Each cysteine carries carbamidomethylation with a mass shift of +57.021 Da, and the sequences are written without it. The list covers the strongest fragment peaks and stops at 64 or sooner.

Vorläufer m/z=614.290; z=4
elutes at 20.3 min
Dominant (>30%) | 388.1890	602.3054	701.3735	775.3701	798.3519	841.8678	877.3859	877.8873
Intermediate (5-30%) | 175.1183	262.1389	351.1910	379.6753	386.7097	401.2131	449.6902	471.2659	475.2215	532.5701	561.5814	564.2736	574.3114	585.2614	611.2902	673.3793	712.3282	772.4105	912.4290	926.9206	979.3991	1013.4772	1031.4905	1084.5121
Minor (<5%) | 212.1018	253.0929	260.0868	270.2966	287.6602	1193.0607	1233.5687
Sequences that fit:
* RVAGSMVASGDMAHATHPNYPER (99%)
PTMs: none; Formula: C102H160N34O33S2; Calculated mass: 2453.1328 Da; Share of listed intensity explained: 95%; Bonds covered: 14 of 22; Protein match: Probable M18 family aminopeptidase 2 (apeB, I7FLC6); Residues: 292-314; Taxon: Mycolicibacterium smegmatis
Fragment assignments: [(602.3054, "b6+"), (841.8678, "y15++"), (877.8873, "y16++ iso1"), (701.3735, "b7+"), (877.3859, "y16++"), (775.3701, "y6+"), (388.1890, "y6++"), (798.3519, "y14++"), (471.2659, "b5+"), (712.3282, "y12++"), (772.4105, "b8+"), (611.2902, "y10++"), (1013.4772, "y8+"), (561.5814, "y15+++"), (673.3793, "a7+"), (1084.5121, "y9+"), (351.1910, "b7++"), (574.3114, "a6+"), (912.4290, "y7+"), (585.2614, "y16+++"), (401.2131, "y3+"), (532.5701, "y14+++"), (564.2736, "y4+"), (1031.4905, "b11+"), (926.9206, "y17++"), (175.1183, "y1+"), (475.2215, "y12+++"), (379.6753, "y6-NH3++"), (386.7097, "b8++"), (260.0868, "SGD internal"), (1233.5687, "b13+"), (212.1018, "PN internal")]

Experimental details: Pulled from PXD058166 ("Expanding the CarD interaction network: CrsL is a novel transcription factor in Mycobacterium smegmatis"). This one is from Mycolicibacterium smegmatis. Sample conditions: material: cells; genotype: ApeB-FLAG; treatment: anhydrotetracycline induction; dose: 10 ng/mL anhydrotetracycline; time: exponential phase (6 h); medium: Middlebrook 7H9 with 0.2% glycerol and 0.05% Tween 80; extract: anti-FLAG immunoprecipitation eluate. The digest was prepared with trypsin. How were the spectra acquired? On Orbitrap Fusion Lumos, using HCD.